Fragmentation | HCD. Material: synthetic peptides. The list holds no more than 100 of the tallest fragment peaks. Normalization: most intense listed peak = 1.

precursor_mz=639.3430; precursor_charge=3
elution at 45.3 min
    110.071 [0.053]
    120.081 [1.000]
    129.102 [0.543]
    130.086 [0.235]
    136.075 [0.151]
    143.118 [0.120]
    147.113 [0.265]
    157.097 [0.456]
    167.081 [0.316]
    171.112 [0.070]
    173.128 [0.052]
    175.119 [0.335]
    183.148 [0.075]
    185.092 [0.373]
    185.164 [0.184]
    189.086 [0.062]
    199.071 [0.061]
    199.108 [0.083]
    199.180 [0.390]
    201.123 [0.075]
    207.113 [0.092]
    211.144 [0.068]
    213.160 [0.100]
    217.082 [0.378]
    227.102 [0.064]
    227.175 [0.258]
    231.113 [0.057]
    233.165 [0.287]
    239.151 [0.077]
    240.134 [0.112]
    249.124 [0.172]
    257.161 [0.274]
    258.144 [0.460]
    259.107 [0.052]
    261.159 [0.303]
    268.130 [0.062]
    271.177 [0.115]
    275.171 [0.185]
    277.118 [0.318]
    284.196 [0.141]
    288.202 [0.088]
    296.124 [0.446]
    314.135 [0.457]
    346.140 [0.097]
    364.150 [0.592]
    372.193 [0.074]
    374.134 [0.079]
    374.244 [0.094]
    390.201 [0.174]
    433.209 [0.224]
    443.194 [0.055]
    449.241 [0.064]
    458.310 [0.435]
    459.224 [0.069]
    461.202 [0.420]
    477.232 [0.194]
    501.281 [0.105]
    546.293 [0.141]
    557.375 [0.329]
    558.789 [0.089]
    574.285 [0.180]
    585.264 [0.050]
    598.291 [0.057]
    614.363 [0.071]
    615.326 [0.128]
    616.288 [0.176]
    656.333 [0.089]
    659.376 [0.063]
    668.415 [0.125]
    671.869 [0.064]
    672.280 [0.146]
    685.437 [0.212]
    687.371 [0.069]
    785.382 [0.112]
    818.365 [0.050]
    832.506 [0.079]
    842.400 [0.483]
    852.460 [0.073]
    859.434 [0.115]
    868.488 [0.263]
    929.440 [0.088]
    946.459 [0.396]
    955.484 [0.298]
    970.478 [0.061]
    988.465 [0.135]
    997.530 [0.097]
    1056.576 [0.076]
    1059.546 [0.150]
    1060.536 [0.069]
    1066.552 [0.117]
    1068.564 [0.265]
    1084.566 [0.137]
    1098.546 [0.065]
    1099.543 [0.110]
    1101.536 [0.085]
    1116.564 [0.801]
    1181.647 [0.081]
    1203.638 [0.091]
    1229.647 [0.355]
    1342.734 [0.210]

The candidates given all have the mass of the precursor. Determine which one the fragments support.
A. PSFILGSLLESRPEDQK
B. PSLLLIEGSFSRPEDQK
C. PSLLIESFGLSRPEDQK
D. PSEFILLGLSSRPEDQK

Option: D; peptide: PSEFILLGLSSRPEDQK. Tally of matched b and y ions: 8 for A, 6 for B, 6 for C and 18 for D.

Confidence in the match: 99%
Annotated peaks: 120.08 = imm F | 129.10 = y1-H2O | 130.09 = y1-NH3 | 143.12 = int LG-CO | 147.11 = y1 | 157.10 = a2 | 167.08 = b2-H2O | 171.11 = int LG | 173.13 = int LS-CO | 185.09 = b2 | 189.09 = int SE-CO | 199.07 = int SE-H2O | 199.11 = int PE-CO | 199.18 = int IL-CO | 201.12 = int LS | 217.08 = int SE | 227.10 = int PE | 227.18 = int IL | 233.17 = int FI-CO | 249.12 = int EF-CO | 257.16 = y2-H2O | 258.14 = y2-NH3 | 259.11 = int EF-H2O | 261.16 = int FI | 275.17 = y2 | 277.12 = int EF | 284.20 = int LLG | 296.12 = b3-H2O | 314.14 = b3 | 346.14 = int SEF-H2O | 364.15 = int SEF | 374.24 = int FIL | 390.20 = y3 | 433.21 = a4 | 443.19 = b4-H2O | 461.20 = b4 | 477.23 = int SEFI | 546.29 = a5 | 558.79 = y10(2+) | 574.29 = b5 | 615.33 = y11(2+) | 616.29 = y5 | 659.38 = a6 | 671.87 = y12(2+) | 687.37 = b6 | 842.40 = y7-NH3 | 859.43 = y7 | 929.44 = y8-NH3 | 946.46 = y8 | 1059.55 = y9 | 1098.55 = y10-H2O | 1099.54 = y10-NH3 | 1116.56 = y10 | 1229.65 = y11 | 1342.73 = y12
Further peaks fit a co-eluting peptide: LVIRDVGDESFQVGILR, 3+, precursor 639.36. Ions: 175.12 = y1 | 213.16 = b2 | 288.20 = y2 | 458.31 = y4 | 557.38 = y5 | 685.44 = y6 | 832.51 = y7 | 868.49 = b8 | 997.53 = b9 | 1084.57 = b10